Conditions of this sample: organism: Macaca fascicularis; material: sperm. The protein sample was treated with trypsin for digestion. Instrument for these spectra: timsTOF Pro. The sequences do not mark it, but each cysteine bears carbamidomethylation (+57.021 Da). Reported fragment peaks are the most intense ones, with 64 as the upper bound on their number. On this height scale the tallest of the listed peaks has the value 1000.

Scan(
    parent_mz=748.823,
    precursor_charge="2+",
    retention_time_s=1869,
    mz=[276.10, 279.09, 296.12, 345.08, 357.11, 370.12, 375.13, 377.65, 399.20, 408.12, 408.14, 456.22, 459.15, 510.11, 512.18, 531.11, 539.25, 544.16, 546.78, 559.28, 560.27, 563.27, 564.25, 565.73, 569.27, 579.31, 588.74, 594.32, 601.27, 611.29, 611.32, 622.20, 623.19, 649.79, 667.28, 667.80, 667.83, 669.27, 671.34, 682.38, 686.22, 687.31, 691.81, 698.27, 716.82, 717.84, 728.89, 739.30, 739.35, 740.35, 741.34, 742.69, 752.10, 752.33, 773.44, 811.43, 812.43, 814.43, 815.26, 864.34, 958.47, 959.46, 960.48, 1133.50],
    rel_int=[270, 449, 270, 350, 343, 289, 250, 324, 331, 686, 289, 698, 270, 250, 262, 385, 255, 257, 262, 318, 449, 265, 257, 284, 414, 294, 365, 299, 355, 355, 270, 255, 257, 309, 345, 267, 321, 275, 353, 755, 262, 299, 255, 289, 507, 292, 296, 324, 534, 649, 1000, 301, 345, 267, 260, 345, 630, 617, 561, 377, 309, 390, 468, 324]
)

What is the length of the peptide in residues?
The peptide has 12 residues.

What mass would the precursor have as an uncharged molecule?
A neutral mass of 1495.631 Da follows from (m/z − 1.00728) × 2.

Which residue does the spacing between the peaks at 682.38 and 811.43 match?
The separation is 129.05, consistent with glutamate (E) at residue mass 129.04.

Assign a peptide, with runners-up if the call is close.
* YDEMM(+15.99)ELLGSHR | 0.95

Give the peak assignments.
y6 = 682.38; y4 = 456.22; b6 = 815.26; parent-CH4SO++ = 716.82; b2 = 279.09; b7-CH4SO = 864.34; y10-NH3++ = 601.27; y11++ = 667.28; y7 = 811.43; y8 = 958.47; b3 = 408.14; b5 = 686.22

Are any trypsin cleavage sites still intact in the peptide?
It has none.

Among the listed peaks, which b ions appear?
b2, b3, b5 and b6.